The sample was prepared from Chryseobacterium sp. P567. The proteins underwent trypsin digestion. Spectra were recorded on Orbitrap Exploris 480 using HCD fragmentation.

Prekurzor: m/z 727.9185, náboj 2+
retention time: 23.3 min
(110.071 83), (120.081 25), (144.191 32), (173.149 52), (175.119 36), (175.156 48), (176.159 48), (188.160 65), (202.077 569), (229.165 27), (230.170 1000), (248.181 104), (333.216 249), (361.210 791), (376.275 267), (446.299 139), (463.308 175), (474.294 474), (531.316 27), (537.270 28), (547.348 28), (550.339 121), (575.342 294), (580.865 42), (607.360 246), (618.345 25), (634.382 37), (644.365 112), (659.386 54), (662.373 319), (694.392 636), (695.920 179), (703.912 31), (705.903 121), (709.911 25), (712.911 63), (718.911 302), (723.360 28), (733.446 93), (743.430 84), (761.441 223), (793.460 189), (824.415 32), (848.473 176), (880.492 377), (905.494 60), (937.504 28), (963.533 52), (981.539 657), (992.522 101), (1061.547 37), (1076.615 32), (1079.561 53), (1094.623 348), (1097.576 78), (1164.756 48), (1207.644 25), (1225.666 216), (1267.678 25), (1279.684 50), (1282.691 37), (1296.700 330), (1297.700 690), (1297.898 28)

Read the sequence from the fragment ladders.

The uncharged mass of the precursor at m/z 727.9185 (2+) is 1453.822 Da.

y ions, from the C-terminus, starting at water plus a proton (19.018):
y1 376.275: +357.257 = K(+229.16)
y2 463.308: +87.033 = S
y3 550.339: +87.031 = S
y4 607.360: +57.021 = G
y5 694.392: +87.032 = S
y6 793.460: +99.068 = V
y7 880.492: +87.032 = S
y8 981.539: +101.047 = T
y9 1094.623: +113.084 = L/I
Delta mass, final y ion to intact peptide (MH+): 360.21 = M with the terminal +229.16

b series, reading in from the N-terminus, initial value a proton (1.007):
b1 361.210: +360.203 = M with the terminal +229.16
b2 474.294: +113.084 = L/I
b3 575.342: +101.048 = T
b4 662.373: +87.031 = S
b5 761.441: +99.068 = V
b6 848.473: +87.032 = S
b7 905.494: +57.021 = G
b8 992.522: +87.028 = S
b9 1079.561: +87.039 = S
MH+ minus water minus the last b ion: 357.26 = K(+229.16)

Sequence matched: [TMT6plex]-MITSVSGSSK[TMT6plex] (theoretical mass 1453.822 Da). Note that the steps do not separate L from I.

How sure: 0.99
Peak annotations: intact tag at 230.170, a1 at 333.216, b1 at 361.210, y1 at 376.275, a2 at 446.299, y2 at 463.308, b2 at 474.294, a3 at 547.348, y3 at 550.339, b3 at 575.342, y4 at 607.360, a4 at 634.382, b4-H2O at 644.365, b4 at 662.373, y5 at 694.392, prec-H2O²⁺ at 718.911, a5 at 733.446, b5-H2O at 743.430, b5 at 761.441, y6 at 793.460, b6 at 848.473, y7 at 880.492, b7 at 905.494, y8-H2O at 963.533, y8 at 981.539, b8 at 992.522, b9-H2O at 1061.547, y9-H2O at 1076.615, b9 at 1079.561, y9 at 1094.623